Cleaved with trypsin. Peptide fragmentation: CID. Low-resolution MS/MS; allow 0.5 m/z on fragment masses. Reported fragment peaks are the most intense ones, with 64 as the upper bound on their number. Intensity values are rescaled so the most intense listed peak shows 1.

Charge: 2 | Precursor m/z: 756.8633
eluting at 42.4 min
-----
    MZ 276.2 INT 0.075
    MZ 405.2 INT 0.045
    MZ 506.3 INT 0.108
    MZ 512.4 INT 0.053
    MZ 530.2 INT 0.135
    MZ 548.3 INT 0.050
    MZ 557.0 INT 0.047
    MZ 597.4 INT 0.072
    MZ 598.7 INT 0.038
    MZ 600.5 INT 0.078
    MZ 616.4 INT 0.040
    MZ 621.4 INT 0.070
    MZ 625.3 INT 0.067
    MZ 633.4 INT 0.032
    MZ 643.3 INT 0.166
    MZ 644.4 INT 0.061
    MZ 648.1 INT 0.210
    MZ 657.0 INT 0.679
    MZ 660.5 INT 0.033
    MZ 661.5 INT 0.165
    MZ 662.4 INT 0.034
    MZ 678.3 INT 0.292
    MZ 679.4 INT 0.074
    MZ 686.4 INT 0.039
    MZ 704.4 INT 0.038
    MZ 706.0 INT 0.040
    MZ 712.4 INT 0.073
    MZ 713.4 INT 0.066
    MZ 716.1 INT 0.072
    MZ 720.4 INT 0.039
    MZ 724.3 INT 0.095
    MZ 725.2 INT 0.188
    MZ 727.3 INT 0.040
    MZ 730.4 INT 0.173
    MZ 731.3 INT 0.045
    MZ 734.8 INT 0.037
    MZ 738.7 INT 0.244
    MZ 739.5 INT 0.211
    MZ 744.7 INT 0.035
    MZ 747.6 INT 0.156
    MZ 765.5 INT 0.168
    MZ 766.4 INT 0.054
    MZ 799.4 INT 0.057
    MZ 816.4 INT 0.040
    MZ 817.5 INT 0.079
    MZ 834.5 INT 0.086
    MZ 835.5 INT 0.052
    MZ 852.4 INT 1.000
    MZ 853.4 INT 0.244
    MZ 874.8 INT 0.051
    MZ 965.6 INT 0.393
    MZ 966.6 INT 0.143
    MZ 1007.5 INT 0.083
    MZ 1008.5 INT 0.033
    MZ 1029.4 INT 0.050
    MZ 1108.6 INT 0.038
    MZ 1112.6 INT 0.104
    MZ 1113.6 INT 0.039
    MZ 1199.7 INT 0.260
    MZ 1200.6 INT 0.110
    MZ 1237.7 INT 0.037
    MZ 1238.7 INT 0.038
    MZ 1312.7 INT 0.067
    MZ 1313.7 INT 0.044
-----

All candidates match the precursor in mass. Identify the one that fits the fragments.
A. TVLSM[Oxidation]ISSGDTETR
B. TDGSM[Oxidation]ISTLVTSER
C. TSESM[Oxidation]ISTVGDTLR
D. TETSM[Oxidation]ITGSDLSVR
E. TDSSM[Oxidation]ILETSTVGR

Selected: A, TVLSM[Oxidation]ISSGDTETR.

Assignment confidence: almost certain, 99%
Marked peaks:
276.2  y(2)+
405.2  y(3)+
506.3  y(4)+
530.2  b(5)-H2O+
548.3  b(5)+
600.5  y(11)++
621.4  y(5)+
633.4  a(6)+
643.3  b(6)-H2O+
648.1  y(12)-H2O++
657.0  y(12)++
661.5  b(6)+
662.4  b(6)+ isotope
678.3  y(6)+
679.4  y(6)+ isotope
730.4  b(7)-H2O+
731.3  b(7)-H2O+ isotope
765.5  y(7)+
766.4  y(7)+ isotope
817.5  b(8)-H2O+
834.5  y(8)-H2O+
852.4  y(8)+
853.4  y(8)+ isotope
965.6  y(9)+
966.6  y(9)+ isotope
1007.5  b(10)+
1008.5  b(10)+ isotope
1108.6  b(11)+
1112.6  y(10)+
1113.6  y(10)+ isotope
1199.7  y(11)+
1200.6  y(11)+ isotope
1237.7  b(12)+
1312.7  y(12)+
1313.7  y(12)+ isotope